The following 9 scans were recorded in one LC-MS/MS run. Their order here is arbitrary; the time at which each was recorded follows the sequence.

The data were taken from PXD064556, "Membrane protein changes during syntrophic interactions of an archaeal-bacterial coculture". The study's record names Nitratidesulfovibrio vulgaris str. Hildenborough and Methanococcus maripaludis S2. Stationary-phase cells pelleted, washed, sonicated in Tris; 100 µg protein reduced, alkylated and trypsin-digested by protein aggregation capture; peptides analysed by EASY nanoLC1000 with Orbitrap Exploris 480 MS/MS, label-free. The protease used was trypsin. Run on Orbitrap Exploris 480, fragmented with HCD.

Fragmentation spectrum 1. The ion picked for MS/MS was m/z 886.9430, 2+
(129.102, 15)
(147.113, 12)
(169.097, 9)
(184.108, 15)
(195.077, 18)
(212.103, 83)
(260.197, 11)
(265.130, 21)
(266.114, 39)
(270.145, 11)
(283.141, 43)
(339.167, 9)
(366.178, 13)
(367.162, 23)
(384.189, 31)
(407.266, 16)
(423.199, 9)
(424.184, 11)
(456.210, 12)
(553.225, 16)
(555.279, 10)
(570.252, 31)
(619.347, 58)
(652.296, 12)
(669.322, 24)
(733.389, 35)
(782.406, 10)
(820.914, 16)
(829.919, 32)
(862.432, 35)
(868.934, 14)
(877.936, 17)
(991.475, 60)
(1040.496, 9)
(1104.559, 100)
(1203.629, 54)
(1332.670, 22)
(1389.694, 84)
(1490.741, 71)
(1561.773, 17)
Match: NPATGEVLEENPDFLK
How sure: confident
Peak labels: 1104.559 = y9, 1389.694 = y12, 212.103 = b2, 1490.741 = y13, 991.475 = y8, 619.347 = y5, 1203.629 = y10, 283.141 = b3, 266.114 = b3-NH3, 862.432 = y7, 733.389 = y6, 829.919 = y15++, 570.252 = b6, 384.189 = b4, 669.322 = b7, 367.162 = b4-NH3, 1332.670 = y11, 265.130 = b3-H2O, 195.077 = b2-NH3, 877.936 = precursor-H2O++, 1561.773 = y14, 820.914 = y15-H2O++, 553.225 = b6-NH3, 407.266 = y3, 129.102 = y1-H2O, 184.108 = a2, 366.178 = b4-H2O, 652.296 = b7-NH3, 147.113 = y1, 456.210 = internal PATGE, 260.197 = y2, 424.184 = b5-NH3, 270.145 = internal PAT, 555.279 = internal PATGEV, 782.406 = b8, 169.097 = internal PA, 1040.496 = b10, 423.199 = b5-H2O
tR = 29.9 min

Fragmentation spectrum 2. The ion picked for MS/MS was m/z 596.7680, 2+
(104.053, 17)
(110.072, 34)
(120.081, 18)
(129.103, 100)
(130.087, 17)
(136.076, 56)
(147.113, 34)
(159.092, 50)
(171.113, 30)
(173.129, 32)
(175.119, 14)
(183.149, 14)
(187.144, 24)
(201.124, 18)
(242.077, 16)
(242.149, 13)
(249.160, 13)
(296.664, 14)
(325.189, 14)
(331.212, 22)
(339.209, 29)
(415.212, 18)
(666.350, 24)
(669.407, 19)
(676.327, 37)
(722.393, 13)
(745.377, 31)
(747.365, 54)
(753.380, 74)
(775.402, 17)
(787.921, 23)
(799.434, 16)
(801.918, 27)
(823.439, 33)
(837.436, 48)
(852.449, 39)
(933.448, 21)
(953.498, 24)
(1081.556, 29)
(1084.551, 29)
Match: GSDWAFNHMK
How sure: confident
Peak labels: 129.103 = y1-H2O, 747.365 = y6, 159.092 = imm. W, 676.327 = y5, 147.113 = y1, 110.072 = imm. H, 933.448 = y7, 120.081 = imm. F, 415.212 = y3, 104.053 = imm. M, 130.087 = y1-NH3, 242.077 = b3-H2O
tR = 21.4 min

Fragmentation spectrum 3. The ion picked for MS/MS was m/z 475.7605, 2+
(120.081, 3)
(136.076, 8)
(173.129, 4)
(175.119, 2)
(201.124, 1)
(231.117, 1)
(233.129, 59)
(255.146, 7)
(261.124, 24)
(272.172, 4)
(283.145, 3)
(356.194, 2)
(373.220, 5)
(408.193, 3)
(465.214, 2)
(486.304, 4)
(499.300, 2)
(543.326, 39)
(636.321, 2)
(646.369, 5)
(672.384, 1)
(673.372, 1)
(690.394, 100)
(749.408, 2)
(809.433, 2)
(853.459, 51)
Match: PYFGITPR
How sure: confident
Peak labels: 690.394 = y6, 233.129 = a2, 853.459 = y7, 543.326 = y5, 261.124 = b2, 136.076 = imm. Y, 255.146 = y2-NH3, 373.220 = y3, 486.304 = y4, 272.172 = y2, 120.081 = imm. F, 408.193 = b3, 356.194 = y3-NH3, 465.214 = b4, 175.119 = y1, 673.372 = y6-NH3, 672.384 = y6-H2O
tR = 32.1 min

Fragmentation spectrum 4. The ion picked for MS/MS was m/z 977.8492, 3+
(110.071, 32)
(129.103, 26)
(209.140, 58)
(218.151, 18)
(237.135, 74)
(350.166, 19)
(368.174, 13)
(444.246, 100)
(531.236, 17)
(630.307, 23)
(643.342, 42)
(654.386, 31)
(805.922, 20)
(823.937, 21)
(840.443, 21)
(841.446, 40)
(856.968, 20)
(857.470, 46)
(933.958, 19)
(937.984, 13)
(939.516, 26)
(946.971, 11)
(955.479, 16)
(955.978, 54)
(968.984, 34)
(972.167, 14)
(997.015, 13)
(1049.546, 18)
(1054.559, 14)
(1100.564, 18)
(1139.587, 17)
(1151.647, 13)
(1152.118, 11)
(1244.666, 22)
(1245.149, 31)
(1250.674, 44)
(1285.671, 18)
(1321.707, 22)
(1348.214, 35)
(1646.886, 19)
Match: HVMYVKDQVGKPLDAPVDVGEPIPEAK
How sure: confident
Peak labels: 444.246 = y4, 237.135 = b2, 209.140 = a2, 1250.674 = y12, 643.342 = b11++, 841.446 = b15++, 1348.214 = y25++, 110.071 = imm. H, 654.386 = y6, 129.103 = y1-H2O, 939.516 = y9, 630.307 = b5, 1244.666 = b23++, 1321.707 = y13, 823.937 = y16++, 840.443 = y8, 805.922 = b14++, 1646.886 = y16, 350.166 = b3-H2O, 218.151 = y2, 1285.671 = b11, 1100.564 = b9, 531.236 = b4, 1139.587 = b21++, 972.167 = precursor-NH3+++, 1054.559 = y10, 368.174 = b3, 997.015 = b18++
tR = 24.4 min

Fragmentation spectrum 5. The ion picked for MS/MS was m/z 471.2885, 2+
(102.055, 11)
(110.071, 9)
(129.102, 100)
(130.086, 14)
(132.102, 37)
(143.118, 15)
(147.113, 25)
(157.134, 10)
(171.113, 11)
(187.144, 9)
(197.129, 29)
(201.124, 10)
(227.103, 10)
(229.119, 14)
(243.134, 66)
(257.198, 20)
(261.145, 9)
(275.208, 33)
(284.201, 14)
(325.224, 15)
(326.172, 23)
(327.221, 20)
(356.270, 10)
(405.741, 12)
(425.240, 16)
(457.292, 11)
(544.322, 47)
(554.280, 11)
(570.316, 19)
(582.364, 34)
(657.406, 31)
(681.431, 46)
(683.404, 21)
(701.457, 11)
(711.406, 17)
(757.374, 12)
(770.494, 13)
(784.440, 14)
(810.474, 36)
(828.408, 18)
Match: KKPEVVEI
How sure: fairly confident
Peak labels: 243.134 = y2-H2O, 681.431 = b6, 132.102 = y1, 810.474 = b7, 582.364 = b5, 326.172 = internal PEV, 257.198 = b2, 570.316 = y5-H2O, 425.240 = internal PEVV, 405.741 = b7++, 102.055 = imm. E, 554.280 = internal PEVVE, 261.145 = y2
tR = 14.9 min

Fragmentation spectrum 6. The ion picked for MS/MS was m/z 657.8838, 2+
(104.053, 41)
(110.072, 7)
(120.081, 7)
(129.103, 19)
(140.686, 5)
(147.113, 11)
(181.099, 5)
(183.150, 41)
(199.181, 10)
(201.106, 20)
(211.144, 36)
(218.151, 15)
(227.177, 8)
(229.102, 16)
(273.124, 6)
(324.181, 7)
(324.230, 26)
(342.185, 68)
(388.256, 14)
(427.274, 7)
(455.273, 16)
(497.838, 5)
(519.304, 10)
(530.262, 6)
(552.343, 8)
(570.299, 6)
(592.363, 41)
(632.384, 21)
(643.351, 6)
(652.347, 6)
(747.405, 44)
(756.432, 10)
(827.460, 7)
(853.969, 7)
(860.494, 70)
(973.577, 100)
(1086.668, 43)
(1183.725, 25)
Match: MPILLDLMGLAK
How sure: confident
Peak labels: 973.577 = y9, 860.494 = y8, 342.185 = b3, 747.405 = y7, 1086.668 = y10, 592.363 = y11++, 104.053 = imm. M, 183.150 = internal PI-CO, 211.144 = internal PI, 324.230 = internal PIL, 1183.725 = y11, 632.384 = y6, 201.106 = a2, 129.103 = y1-H2O, 455.273 = b4, 229.102 = b2, 218.151 = y2, 388.256 = y4, 147.113 = y1, 519.304 = y5, 199.181 = internal IL-CO, 552.343 = internal PILLD, 227.177 = internal IL, 427.274 = a4
tR = 53.1 min

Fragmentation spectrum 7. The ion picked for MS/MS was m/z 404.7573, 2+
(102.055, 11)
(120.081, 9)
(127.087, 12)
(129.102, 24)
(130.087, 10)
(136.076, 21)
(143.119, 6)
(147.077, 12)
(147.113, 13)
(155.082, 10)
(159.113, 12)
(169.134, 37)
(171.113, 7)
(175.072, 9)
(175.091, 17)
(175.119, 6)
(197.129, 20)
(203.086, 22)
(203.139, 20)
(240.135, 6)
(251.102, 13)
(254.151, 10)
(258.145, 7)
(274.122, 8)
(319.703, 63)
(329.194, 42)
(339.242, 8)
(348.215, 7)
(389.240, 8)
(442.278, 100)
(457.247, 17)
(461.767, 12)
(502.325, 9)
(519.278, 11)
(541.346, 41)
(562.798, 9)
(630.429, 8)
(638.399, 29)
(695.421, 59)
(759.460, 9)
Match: LGPVLGPR
How sure: confident
Peak labels: 442.278 = y4, 319.703 = y6++, 695.421 = y7, 329.194 = y3, 541.346 = y5, 169.134 = internal PV-CO, 638.399 = y6, 197.129 = internal PV, 127.087 = internal GP-CO, 254.151 = internal GPV, 155.082 = internal GP, 348.215 = y7++, 171.113 = b2, 143.119 = a2, 175.119 = y1
tR = 21.3 min

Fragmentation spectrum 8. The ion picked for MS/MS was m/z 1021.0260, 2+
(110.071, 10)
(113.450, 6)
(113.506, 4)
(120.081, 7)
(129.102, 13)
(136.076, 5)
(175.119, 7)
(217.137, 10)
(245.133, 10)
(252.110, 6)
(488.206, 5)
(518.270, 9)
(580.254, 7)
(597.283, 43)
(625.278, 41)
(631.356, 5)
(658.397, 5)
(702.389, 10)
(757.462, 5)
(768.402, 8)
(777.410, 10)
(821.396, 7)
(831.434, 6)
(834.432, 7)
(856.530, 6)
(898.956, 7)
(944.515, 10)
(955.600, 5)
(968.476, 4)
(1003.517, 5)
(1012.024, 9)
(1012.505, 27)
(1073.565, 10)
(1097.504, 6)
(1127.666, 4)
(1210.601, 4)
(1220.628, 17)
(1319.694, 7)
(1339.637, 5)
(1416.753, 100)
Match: MLENHPVFELEALGASQR
How sure: fairly confident
Peak labels: 1416.753 = y13, 597.283 = b10-NH3++, 625.278 = b5, 1012.505 = precursor-NH3++, 1220.628 = y11, 245.133 = b2, 1073.565 = y10, 110.071 = imm. H, 702.389 = y7, 217.137 = a2, 944.515 = y9, 777.410 = y14++, 518.270 = y5, 1012.024 = precursor-H2O++, 768.402 = y14-H2O++, 898.956 = y16++, 821.396 = b7, 120.081 = imm. F, 1319.694 = y12, 834.432 = y15++, 175.119 = y1, 831.434 = y8, 252.110 = internal NH, 1097.504 = b9, 1339.637 = b11, 631.356 = y6, 968.476 = b8, 1210.601 = b10
tR = 39.4 min

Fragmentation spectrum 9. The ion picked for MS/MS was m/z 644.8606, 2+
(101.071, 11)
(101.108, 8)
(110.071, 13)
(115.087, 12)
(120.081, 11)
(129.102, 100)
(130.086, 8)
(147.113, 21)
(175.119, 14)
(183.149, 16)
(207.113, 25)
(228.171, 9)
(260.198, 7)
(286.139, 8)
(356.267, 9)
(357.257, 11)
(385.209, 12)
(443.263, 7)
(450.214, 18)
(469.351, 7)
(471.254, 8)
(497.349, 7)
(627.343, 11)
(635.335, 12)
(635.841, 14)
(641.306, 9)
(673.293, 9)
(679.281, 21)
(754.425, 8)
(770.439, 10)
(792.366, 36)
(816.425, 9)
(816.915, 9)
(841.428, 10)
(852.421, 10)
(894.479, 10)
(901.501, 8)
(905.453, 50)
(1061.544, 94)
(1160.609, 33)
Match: KVGVIINDSMGR
How sure: confident
Peak labels: 1061.544 = y10, 905.453 = y8, 792.366 = y7, 1160.609 = y11, 679.281 = y6, 450.214 = y4, 175.119 = y1, 228.171 = b2, 101.108 = a1, 497.349 = b5, 469.351 = a5
tR = 18.1 min